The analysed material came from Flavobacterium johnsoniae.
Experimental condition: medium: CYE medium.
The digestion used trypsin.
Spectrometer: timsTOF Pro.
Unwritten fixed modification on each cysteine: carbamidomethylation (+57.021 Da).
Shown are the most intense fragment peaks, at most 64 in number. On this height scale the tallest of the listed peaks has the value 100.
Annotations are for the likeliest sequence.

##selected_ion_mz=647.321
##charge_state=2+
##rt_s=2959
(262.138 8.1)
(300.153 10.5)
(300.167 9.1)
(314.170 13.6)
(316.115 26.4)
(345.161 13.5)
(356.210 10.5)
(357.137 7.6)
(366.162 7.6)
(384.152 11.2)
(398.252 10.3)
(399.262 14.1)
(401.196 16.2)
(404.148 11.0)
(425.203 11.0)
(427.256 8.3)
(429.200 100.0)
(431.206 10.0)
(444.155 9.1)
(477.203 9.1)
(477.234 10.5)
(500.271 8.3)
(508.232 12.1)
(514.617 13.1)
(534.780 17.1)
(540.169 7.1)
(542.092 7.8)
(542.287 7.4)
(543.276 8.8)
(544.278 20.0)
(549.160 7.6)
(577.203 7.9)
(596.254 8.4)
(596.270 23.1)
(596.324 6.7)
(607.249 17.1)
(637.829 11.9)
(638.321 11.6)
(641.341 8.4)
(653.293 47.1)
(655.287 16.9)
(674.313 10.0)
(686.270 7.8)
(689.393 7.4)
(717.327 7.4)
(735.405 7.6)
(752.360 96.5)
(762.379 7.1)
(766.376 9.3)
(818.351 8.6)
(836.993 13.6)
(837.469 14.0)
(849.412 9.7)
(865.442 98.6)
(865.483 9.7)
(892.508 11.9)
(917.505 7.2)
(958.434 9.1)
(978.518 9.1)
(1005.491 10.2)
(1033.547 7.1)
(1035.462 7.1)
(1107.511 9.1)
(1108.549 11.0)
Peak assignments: 262.138 [y2 +DK], 425.203 [y3 +Y], 596.270 [y5 +GN], 653.293 [y6 +G], 752.360 [y7 +V], 865.442 [y8 +I], 978.518 [y9 +I], 316.115 [b3 +DAE], 429.200 [b4 +I], 542.287 [b5 +I], 641.341 [b6 +V], 638.321 [prec-H2O 2+], 314.170 [int. AEI], 427.256 [int. AEII]
Peptide: DAEIIVGGNYDK
Certainty: 99%
Lower-ranked matches: none close
Elemental formula: C56H88N14O21
Calculated monoisotopic mass: 1292.6248 Da
Intensity explained: 48%
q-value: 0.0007
Specificity: one end was not made by the enzyme
Order not shown by the fragments: D1-E3, G8-N9, D11-K12